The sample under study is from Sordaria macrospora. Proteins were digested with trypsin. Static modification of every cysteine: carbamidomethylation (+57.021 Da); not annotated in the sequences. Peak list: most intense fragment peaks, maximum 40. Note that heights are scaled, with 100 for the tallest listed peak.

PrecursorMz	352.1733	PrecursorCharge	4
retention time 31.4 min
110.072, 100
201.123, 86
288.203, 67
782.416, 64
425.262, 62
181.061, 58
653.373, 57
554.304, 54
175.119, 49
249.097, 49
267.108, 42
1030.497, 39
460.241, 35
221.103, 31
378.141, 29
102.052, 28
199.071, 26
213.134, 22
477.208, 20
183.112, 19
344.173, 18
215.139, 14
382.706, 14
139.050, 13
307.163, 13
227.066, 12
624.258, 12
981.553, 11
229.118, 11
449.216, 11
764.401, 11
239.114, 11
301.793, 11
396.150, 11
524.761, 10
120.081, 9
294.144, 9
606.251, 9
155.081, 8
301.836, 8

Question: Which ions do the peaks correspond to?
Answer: 175.119 -> y1 +R; 288.203 -> y2 +L; 425.262 -> y3 +H; 213.134 -> y3^2; 554.304 -> y4 +E; 653.373 -> y5 +V; 782.416 -> y6 +E; 460.241 -> y7^2 +H; 307.163 -> y7^3; 524.761 -> y8^2 +E; 624.258 -> b5; 764.401 -> y6-18; 382.706 -> y6-18^2; 1030.497 -> y8-18; 227.066 -> b2-18; 606.251 -> b5-18; 201.123 -> internal DL-28; 229.118 -> internal DL; 239.114 -> internal EH-28; 249.097 -> internal EH-18; 267.108 -> internal EH; 378.141 -> internal EHE-18; 396.150 -> internal EHE; 110.072 -> imm(H)

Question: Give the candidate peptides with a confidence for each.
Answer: EDLEHEVEHLR (very strong)